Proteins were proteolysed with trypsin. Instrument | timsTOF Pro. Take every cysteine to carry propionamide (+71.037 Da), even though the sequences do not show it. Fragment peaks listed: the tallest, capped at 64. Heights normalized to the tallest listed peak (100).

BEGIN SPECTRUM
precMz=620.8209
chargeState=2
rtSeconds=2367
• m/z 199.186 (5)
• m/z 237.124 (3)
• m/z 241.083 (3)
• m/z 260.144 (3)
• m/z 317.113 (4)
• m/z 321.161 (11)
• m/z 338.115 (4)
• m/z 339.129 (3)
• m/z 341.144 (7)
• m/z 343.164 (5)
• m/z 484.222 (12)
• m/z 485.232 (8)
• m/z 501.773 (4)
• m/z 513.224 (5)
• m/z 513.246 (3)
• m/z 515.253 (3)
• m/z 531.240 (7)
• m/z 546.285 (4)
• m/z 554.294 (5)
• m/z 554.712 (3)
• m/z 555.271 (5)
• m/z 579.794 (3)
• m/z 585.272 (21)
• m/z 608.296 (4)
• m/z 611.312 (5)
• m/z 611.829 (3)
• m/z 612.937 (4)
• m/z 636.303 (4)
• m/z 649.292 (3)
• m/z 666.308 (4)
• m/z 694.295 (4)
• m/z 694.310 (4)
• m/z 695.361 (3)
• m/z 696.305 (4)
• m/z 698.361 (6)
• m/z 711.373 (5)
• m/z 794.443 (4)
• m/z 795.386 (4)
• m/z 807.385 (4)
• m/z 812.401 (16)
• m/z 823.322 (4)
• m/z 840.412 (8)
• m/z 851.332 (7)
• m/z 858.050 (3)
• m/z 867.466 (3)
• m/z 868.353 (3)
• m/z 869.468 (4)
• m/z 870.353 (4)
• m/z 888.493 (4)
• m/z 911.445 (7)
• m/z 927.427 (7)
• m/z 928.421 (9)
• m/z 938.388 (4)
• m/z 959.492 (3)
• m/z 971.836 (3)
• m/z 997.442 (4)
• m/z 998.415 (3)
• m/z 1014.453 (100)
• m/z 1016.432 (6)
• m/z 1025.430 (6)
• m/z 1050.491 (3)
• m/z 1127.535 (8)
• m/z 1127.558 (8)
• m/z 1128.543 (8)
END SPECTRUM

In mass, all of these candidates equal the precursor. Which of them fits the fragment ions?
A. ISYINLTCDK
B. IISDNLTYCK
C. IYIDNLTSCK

IISDNLTYCK, choice B. Tally of matched b and y ions: 1 for A, 8 for B and 2 for C.

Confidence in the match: 0.99
Peak identities: y2 (321.16), int(YC) (338.12), int(DNL) (343.16), y3 (484.22), y9-H2O++ (555.27), y4 (585.27), y5 (698.36), y6-NH3 (795.39), y6 (812.40), y7 (927.43), y8-NH3 (997.44), y8 (1014.45), y9 (1127.54), y9 M+1 (1128.54)